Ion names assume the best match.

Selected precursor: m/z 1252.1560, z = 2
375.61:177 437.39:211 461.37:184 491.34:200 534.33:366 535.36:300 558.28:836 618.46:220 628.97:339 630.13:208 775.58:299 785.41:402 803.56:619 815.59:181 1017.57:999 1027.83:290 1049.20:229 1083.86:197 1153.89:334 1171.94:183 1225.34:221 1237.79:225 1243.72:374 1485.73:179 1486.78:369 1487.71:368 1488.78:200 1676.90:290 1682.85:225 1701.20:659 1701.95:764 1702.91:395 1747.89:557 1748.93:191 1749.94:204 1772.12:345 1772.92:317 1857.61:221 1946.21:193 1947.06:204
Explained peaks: 461.37 y4; 558.28 y5 +P; 1017.57 y10; 1701.20 y17; 1772.12 y18 +A; 1027.83 y21 2+ +PGK; 803.56 b9; 1486.78 b16; 1946.21 b21; 1682.85 y17-H2O; 785.41 b9-H2O; 775.58 a9; 1487.71 b16 isotope; 1772.92 y18 isotope; 1947.06 b21 isotope
Peptide call: [-17.0265]-QSPPGPGKAPLTSGIDSSTLAPSNLK (good, 90%)
Mods: cyclisation to pyroglutamate on the N-terminus
Molecular formula: C109H179N29O38
Explained intensity: 48%
Taxon: Homo sapiens
Precursor neutral mass: 2502.297 Da
Order taken from the database: Q1-G5, P6-K8, P10-D16, S17-A21, S23-K26

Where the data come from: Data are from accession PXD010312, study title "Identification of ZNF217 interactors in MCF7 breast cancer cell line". Sample origin: Homo sapiens. Sample details: strain: MCF7; material: cells; treatment: pull-down with anti-ZNF217 antibody (RIME). Digestion protease: trypsin. Fragmentation was carried out by CID, with LTQ Orbitrap as the instrument. Fragment tolerance: 0.5 m/z.